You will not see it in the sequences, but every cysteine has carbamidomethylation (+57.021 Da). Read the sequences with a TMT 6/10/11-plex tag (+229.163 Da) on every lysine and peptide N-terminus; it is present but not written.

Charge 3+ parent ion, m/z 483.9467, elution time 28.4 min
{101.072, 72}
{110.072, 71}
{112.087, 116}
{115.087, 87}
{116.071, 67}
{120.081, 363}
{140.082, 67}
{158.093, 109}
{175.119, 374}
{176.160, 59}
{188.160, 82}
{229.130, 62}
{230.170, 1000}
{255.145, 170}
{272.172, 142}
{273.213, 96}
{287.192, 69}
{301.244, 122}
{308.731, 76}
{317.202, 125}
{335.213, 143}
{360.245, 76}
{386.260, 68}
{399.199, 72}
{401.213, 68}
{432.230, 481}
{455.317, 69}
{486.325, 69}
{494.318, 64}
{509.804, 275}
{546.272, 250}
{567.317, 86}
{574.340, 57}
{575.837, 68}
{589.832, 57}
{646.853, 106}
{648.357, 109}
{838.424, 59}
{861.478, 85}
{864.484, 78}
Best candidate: SN(+0.98)NFQKPR, 98%
Mods: deamidation on N2; Formula: C58[13C]8H106N16[15N]2O18; Error: +2.8 ppm; Explained intensity: 66%; Cleavages seen: 5 of 7; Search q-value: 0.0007; Observed mass: 1448.818 Da
Assigned peaks: [(101.072, "Imm-Q"), (112.087, "Imm-R-NH3"), (120.081, "Imm-F"), (158.093, "y1-NH3"), (175.119, "y1"), (230.170, "intact tag"), (255.145, "y2-NH3"), (272.172, "y2"), (317.202, "b1"), (432.230, "b2"), (455.317, "int. KP"), (486.325, "int. QK"), (509.804, "y6^2"), (546.272, "b3"), (567.317, "y7^2"), (589.832, "b6^2")]

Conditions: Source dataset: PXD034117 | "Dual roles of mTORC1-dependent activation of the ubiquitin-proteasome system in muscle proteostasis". Biological source: Mus musculus. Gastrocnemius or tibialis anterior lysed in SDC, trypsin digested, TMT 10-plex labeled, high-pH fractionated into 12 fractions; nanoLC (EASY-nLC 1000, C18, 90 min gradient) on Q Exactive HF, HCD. Experimental condition: material: skeletal muscle. The peptides result from digestion with trypsin. Instrument: Q Exactive HF.